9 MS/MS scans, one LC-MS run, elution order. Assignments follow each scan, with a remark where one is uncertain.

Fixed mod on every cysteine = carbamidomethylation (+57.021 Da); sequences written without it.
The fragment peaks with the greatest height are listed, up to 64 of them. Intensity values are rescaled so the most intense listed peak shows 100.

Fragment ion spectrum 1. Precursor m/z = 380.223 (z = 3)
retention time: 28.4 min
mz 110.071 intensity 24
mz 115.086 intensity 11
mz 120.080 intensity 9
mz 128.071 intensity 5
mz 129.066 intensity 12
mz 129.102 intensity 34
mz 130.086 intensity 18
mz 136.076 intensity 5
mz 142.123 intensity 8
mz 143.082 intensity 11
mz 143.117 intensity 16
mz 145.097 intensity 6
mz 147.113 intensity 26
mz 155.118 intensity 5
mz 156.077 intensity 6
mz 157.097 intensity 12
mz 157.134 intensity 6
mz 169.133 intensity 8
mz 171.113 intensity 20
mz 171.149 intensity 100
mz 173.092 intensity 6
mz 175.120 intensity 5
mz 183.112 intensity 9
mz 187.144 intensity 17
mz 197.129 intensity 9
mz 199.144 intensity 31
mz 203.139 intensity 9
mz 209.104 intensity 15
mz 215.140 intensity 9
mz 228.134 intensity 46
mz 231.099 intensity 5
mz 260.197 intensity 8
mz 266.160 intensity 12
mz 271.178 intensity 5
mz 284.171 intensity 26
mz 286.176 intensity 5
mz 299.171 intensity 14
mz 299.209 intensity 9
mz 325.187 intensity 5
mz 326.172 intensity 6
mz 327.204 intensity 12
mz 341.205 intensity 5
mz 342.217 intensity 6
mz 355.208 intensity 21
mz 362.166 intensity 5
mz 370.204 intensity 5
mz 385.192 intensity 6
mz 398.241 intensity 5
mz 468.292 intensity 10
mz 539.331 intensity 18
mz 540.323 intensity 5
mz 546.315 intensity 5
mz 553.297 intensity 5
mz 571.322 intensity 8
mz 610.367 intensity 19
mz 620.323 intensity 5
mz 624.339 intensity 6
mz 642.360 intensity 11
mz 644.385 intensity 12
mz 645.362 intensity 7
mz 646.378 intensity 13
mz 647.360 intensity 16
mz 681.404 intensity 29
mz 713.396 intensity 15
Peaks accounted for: none
Sequence: no peptide assigned

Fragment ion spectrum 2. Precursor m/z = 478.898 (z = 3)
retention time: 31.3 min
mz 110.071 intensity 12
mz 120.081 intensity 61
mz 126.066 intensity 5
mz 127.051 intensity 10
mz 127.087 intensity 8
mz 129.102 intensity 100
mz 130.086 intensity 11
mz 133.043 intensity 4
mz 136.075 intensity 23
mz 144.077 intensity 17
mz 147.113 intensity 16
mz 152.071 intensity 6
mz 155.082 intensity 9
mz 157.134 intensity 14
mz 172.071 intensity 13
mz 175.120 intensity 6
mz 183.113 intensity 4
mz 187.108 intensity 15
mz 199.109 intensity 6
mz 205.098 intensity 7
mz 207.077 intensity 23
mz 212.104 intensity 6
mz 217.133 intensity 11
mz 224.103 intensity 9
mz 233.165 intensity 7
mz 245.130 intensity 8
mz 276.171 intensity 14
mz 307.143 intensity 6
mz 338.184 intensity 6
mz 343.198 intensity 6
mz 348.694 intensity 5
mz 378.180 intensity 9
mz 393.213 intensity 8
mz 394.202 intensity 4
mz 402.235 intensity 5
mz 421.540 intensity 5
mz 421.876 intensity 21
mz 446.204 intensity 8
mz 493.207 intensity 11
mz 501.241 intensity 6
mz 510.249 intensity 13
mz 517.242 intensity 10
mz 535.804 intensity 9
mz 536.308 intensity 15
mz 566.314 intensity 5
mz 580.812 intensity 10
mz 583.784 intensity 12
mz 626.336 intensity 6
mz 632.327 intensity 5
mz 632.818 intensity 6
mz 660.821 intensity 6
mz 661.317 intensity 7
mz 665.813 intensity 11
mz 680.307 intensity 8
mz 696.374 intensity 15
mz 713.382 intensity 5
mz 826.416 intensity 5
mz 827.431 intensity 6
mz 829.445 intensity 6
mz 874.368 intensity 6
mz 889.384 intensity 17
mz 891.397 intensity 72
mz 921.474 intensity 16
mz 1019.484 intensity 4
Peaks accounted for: y2 = 338.184, y3 = 501.241, y6 = 891.397, y6^2+ = 446.204, y7 = 1019.484, y7^2+ = 510.249, y8^2+ = 583.784, y9^3+ = 421.876, y10^2+ = 660.821, b2 = 172.071, y6-17 = 874.368, a2 = 144.077, immonium F = 120.081, immonium Y = 136.075, y10^2+ isotope = 661.317
Sequence: NGPFKP[Oxidation]NYYRY
Chance of being right: 50%

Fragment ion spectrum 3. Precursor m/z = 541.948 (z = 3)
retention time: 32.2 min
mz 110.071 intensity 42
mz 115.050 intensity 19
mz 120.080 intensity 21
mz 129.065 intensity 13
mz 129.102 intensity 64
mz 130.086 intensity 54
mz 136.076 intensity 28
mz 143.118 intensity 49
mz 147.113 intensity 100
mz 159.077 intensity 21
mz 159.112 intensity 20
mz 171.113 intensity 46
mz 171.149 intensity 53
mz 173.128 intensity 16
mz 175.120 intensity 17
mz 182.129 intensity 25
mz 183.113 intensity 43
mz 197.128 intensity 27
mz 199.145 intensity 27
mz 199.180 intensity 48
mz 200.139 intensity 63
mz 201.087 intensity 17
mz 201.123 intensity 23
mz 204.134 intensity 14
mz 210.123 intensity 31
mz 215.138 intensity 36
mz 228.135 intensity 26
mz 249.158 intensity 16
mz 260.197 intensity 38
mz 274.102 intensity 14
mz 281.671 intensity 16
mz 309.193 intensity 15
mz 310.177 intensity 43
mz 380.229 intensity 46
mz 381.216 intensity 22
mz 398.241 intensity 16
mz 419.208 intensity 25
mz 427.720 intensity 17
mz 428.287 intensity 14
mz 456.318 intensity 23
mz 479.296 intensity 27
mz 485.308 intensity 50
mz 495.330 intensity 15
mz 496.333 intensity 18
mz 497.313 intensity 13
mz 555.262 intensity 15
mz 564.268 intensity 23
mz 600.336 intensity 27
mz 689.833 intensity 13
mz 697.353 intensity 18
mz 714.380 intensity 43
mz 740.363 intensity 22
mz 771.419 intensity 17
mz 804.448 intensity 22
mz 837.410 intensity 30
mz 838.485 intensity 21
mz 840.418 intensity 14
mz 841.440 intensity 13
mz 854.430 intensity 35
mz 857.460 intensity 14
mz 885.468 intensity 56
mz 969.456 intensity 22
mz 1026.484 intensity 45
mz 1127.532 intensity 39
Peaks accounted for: y1 = 147.113, y2 = 260.197, y4 = 428.287, y5 = 485.308, y6 = 600.336, y7 = 714.380, y9 = 854.430, y9^2+ = 427.720, y10 = 969.456, y11 = 1026.484, y12 = 1127.532, y12^2+ = 564.268, b2 = 228.135, b4 = 398.241, b5 = 497.313, y1-18 = 129.102, y1-17 = 130.086, y7-17 = 697.353, y9-17 = 837.410, y9-17^2+ = 419.208, y12-18^2+ = 555.262, b2-18 = 210.123, b3-18 = 309.193, b3-17 = 310.177, b4-18 = 380.229, b4-17 = 381.216, b5-18 = 479.296, a2 = 200.139, int. VA-28 = 143.118, int. TG = 159.077, int. VA = 171.113, int. VV-28 = 171.149, int. VT-28 = 173.128, int. VT-18 = 183.113, int. VV = 199.145, int. VT = 201.123, int. TGD = 274.102
Sequence: QVVAVTGDGT[Dehydrated]NDGPALK
Chance of being right: 80%
Other candidates: QVVAVTGD[Dehydrated]GTNDGPALK (prob. 5%)
Too few site-determining ions to place the modification firmly.

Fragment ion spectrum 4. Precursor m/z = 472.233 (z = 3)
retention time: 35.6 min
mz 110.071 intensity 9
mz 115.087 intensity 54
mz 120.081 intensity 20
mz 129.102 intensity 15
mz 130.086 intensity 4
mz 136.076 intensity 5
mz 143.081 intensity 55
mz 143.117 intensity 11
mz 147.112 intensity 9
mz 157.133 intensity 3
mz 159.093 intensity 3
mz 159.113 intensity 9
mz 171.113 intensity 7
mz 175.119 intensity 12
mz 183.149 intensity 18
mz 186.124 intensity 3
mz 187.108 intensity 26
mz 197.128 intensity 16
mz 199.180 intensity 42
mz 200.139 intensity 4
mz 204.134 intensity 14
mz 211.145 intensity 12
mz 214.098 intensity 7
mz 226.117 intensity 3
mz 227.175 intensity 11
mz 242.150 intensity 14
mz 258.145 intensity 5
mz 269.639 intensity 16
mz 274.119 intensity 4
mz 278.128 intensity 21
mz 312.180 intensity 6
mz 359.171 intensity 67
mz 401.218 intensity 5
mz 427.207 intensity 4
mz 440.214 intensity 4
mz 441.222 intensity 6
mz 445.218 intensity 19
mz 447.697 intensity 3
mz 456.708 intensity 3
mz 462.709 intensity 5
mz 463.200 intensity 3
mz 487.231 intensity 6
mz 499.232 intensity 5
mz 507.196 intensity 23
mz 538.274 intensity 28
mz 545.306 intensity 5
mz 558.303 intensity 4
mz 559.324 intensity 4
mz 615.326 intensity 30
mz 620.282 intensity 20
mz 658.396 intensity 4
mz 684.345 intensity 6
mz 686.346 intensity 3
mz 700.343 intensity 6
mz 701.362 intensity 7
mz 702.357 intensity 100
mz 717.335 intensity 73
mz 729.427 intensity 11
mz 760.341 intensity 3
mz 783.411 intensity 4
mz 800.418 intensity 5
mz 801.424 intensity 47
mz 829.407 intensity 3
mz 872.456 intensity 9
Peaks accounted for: y1 = 175.119, y2 = 312.180, y3 = 441.222, y4 = 538.274, y4^2+ = 269.639, b2 = 143.081, b6 = 487.231, b9-18 = 760.341, a2 = 115.087, int. S[Dehydrated]GF = 274.119, immonium H = 110.071, immonium F = 120.081
Sequence: AAS[Dehydrated]GFAFGSVPEHR
Chance of being right: 25%
Other candidates: AASGFAFGS[Dehydrated]VPEHR (prob. 10%)
Too few site-determining ions to place the modification firmly.

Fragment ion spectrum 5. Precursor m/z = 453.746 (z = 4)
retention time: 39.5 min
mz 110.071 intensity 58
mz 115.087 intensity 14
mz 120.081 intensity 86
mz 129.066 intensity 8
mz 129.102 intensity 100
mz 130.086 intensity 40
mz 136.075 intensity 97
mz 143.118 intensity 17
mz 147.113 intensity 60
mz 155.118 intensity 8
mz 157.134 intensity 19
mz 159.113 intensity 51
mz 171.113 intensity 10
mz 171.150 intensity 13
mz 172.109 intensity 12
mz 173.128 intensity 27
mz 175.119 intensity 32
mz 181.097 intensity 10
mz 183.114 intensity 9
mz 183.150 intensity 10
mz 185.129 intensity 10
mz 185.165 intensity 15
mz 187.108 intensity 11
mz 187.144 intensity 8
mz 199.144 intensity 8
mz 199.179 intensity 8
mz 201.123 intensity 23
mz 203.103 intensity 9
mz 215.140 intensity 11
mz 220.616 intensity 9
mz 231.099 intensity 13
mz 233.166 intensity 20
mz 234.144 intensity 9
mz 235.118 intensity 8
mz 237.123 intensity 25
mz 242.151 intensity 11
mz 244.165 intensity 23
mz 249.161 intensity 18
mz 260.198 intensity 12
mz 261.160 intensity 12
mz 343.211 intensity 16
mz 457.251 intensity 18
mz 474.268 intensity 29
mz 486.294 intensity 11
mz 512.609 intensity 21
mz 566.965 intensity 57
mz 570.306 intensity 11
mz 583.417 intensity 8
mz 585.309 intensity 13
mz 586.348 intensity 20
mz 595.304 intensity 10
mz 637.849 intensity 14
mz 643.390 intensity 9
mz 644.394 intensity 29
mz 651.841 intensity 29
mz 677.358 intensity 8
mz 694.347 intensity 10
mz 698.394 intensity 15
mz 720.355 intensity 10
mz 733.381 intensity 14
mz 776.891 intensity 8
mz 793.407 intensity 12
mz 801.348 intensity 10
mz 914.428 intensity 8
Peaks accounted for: y1 = 175.119, y3 = 343.211, y3^2+ = 172.109, y4 = 457.251, y5 = 585.309, y6 = 698.394, b7 = 801.348, b8 = 914.428, b12^2+ = 677.358, y4-17^2+ = 220.616, immonium H = 110.071, immonium Y = 136.075
Sequence: LHQYDGSIVVIQNPAR at M+2
Chance of being right: 85%
Backbone bonds with an ion: 7 of 15; Order taken from the database: L1-S7, P14-A15

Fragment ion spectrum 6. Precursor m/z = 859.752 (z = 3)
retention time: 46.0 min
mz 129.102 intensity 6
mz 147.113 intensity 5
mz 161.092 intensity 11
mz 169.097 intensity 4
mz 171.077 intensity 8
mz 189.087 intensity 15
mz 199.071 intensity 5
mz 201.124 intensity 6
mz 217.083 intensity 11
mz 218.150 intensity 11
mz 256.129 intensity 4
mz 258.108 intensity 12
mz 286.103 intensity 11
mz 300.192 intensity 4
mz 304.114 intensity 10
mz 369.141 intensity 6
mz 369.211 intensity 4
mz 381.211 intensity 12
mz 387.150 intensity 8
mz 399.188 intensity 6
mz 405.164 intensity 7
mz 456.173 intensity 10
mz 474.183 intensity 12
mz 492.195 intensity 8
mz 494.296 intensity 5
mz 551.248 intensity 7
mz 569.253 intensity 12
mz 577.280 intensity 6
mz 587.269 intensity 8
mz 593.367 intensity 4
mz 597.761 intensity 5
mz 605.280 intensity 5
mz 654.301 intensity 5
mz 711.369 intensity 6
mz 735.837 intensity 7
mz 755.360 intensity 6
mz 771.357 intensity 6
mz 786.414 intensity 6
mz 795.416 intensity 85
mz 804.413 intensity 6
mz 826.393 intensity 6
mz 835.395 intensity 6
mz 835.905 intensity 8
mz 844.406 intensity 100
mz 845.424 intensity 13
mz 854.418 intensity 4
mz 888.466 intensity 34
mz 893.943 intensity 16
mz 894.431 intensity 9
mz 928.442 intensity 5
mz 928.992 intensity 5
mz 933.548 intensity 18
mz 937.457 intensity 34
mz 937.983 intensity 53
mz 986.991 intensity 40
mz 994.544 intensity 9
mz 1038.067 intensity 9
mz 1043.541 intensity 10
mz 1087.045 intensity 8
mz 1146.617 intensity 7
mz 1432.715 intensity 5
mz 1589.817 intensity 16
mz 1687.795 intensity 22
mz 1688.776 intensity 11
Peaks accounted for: y1 = 147.113, y2 = 218.150, y3 = 381.211, y4 = 494.296, y5 = 593.367, y8 = 933.548, y16 = 1687.795, y16^2+ = 844.406, y17^2+ = 893.943, y18^2+ = 937.457, y19^2+ = 986.991, y20^2+ = 1043.541, y21^2+ = 1087.045, b2 = 189.087, b4 = 405.164, b5 = 492.195, b6 = 605.280, y1-18 = 129.102, y2-17 = 201.124, y11-98 = 1146.617, y14-98^2+ = 711.369, y16-98 = 1589.817, y16-98^2+ = 795.416, y16-18^2+ = 835.395, y18-98^2+ = 888.466, y18-18^2+ = 928.442, y20-98^2+ = 994.544, y21-98^2+ = 1038.067, b2-18 = 171.077, b3-18 = 258.108, b4-18 = 387.150, b5-18 = 474.183, b6-18 = 587.269, a2 = 161.092, a6 = 577.280, int. PA = 169.097, int. SE-18 = 199.071, int. SE = 217.083, int. PAS = 256.129, int. SSE-18 = 286.103, int. SIV = 300.192, int. SSE = 304.114
Sequence: TSSESIVSVPASSTSGS[Phospho]PSRVIYAK
Chance of being right: 75%
Other candidates: TSSESIVSVPASSTS[Phospho]GSPSRVIYAK (prob. 15%)
Too few site-determining ions to place the modification firmly.
Protein match: Actin-binding LIM protein 2 (Ablim2, Q8BL65); Position in protein: 278-302

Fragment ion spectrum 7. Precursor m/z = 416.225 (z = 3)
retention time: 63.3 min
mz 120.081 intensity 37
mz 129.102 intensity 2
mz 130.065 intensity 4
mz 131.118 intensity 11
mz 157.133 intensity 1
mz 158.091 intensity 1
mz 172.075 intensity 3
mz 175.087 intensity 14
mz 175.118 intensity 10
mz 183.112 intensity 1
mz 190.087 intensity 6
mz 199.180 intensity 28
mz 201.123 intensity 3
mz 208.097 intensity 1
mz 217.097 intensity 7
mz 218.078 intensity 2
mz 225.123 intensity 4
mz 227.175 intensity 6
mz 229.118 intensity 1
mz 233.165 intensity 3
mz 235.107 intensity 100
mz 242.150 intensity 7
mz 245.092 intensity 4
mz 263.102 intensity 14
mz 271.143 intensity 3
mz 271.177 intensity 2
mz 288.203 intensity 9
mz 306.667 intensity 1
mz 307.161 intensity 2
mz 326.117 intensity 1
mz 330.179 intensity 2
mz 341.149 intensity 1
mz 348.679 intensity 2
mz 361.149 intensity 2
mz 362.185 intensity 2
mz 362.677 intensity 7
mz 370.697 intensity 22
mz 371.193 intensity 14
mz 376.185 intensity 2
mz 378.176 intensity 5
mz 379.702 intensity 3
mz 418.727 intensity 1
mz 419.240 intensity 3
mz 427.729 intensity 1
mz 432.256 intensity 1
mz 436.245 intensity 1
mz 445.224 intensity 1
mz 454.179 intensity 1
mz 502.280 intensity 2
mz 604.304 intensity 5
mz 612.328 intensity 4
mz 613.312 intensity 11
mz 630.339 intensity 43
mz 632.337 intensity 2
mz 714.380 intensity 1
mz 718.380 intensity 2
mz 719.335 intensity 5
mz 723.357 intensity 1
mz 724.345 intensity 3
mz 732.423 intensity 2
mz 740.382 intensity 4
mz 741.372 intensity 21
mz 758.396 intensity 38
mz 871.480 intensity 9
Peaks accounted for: y1 = 175.118, y2 = 288.203, y3 = 419.240, y4 = 502.280, y5 = 630.339, y6 = 758.396, y6^2+ = 379.702, y7 = 871.480, y7^2+ = 436.245, b2 = 263.102, b3 = 376.185, y1-17 = 158.091, y2-17 = 271.177, y5-18 = 612.328, y5-17 = 613.312, y5-18^2+ = 306.667, y5-17^2+ = 307.161, y6-18 = 740.382, y6-17 = 741.372, y6-18^2+ = 370.697, y6-17^2+ = 371.193, y7-17^2+ = 427.729, b2-18 = 245.092, a2 = 235.107, int. LL-28 = 199.180, int. LL = 227.175, int. LQ = 242.150, immonium F = 120.081
Sequence: DFLLQQT[Dehydrated]MLR
Chance of being right: 90%
Backbone bonds with an ion: 8 of 9; Order taken from the database: D1-F2

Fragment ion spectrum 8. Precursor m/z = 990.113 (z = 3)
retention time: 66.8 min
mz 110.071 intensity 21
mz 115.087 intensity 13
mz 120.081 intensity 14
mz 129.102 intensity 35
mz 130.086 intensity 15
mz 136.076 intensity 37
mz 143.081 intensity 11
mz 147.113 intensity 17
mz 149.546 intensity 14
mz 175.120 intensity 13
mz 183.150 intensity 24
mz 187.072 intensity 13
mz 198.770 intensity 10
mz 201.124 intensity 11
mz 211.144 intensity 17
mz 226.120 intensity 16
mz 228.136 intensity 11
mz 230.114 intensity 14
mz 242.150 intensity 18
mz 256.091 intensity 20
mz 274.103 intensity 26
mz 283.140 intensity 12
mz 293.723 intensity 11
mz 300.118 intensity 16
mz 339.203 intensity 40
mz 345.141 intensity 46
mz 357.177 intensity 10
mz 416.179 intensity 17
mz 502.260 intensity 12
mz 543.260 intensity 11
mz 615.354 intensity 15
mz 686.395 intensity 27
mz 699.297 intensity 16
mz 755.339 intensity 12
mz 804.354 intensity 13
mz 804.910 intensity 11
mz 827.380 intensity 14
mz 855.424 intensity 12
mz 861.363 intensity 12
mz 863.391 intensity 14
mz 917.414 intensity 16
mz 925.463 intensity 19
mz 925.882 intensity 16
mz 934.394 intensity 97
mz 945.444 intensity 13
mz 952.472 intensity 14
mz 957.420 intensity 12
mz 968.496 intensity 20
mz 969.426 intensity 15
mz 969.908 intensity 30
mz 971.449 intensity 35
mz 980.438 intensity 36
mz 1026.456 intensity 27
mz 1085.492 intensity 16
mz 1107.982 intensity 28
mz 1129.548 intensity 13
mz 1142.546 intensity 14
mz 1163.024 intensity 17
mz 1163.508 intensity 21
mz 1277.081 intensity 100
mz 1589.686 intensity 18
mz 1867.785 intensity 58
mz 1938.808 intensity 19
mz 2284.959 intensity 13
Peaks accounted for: y1 = 147.113, y9 = 1085.492, y9^2+ = 543.260, y16 = 1867.785, y16^2+ = 934.394, y17 = 1938.808, y17^2+ = 969.908, y18^2+ = 1026.456, y19^2+ = 1107.982, y22^2+ = 1277.081, b3 = 274.103, b4 = 345.141, b5 = 416.179, y1-18 = 129.102, y1-17 = 130.086, y16-17^2+ = 925.882, y20-18^2+ = 1163.024, y20-17^2+ = 1163.508, b3-18 = 256.091, int. AA-28 = 115.087, int. AA = 143.081, int. PL-28 = 183.150, int. DA = 187.072, int. PL = 211.144, int. LQ = 242.150, int. PLQ = 339.203, int. PLQYL = 615.354, immonium F = 120.081, immonium Y = 136.076
Sequence: ASDAAPLQYLAPYSGCSMGEYFRDNGK
Chance of being right: 90%
Backbone bonds with an ion: 9 of 26; Order taken from the database: A1-D3, P6-Q8, P12-M18, G19-G26

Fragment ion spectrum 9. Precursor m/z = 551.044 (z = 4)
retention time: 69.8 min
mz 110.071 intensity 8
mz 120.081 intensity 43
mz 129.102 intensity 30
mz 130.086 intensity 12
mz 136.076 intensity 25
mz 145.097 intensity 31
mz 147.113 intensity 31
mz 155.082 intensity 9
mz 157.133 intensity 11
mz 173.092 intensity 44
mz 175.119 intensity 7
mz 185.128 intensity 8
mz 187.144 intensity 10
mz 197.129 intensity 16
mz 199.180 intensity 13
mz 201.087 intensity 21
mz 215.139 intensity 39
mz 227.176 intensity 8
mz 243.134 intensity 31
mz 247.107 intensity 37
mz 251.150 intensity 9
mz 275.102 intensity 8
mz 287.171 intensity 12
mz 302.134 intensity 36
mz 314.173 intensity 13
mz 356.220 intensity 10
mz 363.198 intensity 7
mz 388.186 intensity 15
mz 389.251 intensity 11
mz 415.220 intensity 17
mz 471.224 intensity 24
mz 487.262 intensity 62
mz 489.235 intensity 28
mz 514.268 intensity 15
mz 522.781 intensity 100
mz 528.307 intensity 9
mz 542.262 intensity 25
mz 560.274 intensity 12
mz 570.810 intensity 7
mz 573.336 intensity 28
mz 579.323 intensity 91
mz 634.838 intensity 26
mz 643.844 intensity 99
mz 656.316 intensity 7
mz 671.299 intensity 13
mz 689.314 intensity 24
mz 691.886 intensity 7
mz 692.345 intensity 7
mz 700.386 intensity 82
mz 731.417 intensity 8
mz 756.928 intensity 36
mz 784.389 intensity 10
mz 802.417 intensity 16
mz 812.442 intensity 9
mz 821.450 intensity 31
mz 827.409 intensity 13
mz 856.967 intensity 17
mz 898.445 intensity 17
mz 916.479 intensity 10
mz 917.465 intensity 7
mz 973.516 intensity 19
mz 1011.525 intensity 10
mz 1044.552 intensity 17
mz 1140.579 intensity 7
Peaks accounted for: none
Sequence: unassigned

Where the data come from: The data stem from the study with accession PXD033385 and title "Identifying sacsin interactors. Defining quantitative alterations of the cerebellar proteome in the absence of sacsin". Organisms in this study: Homo sapiens and Mus musculus. The sample: strain: C57BL/6; material: cerebellum; genotype: Sacs knockout; extract: whole tissue lysate (8 M urea); method: Orbitrap Exploris 480. The digestion used trypsin. Peptide fragmentation: HCD.